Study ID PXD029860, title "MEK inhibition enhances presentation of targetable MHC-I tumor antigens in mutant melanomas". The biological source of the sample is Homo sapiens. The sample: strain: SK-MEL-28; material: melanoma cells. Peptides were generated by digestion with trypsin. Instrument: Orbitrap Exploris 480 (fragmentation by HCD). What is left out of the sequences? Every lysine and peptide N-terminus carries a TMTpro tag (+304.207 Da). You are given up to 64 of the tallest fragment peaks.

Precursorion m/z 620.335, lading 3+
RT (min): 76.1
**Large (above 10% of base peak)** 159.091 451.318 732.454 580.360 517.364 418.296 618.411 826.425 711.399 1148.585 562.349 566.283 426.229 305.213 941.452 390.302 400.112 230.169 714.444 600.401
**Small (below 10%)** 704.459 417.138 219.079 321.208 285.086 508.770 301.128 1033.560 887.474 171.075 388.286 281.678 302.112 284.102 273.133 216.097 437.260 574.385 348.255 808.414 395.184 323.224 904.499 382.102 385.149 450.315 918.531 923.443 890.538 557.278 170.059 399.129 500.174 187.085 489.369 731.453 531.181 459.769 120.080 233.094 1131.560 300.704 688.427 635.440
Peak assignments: 159.091 = imm(W), 281.678 = y2-H2O++, 302.112 = internal-WD, 305.213 = tag ion, 417.138 = internal-WDD, 451.318 = y1+, 562.349 = y2-H2O+, 574.385 = b3+, 580.360 = y2+, 704.459 = a5+, 711.399 = y3+, 714.444 = b5-H2O+, 732.454 = b5+, 808.414 = y4-H2O+, 826.425 = y4+, 890.538 = a6+, 918.531 = b6+, 923.443 = y5-H2O+, 941.452 = y5+, 1033.560 = b7+, 1148.585 = b8+
Call: GLVTGWDDMEK, fairly high, 95%
Elemental formula: C70[13C]14H133N15[15N]4O25S | Matched intensity: 59% | Backbone bonds with an ion: 7 of 10 | Taxon: Homo sapiens | Residues whose order the peaks leave open: G1-V3, T4-G5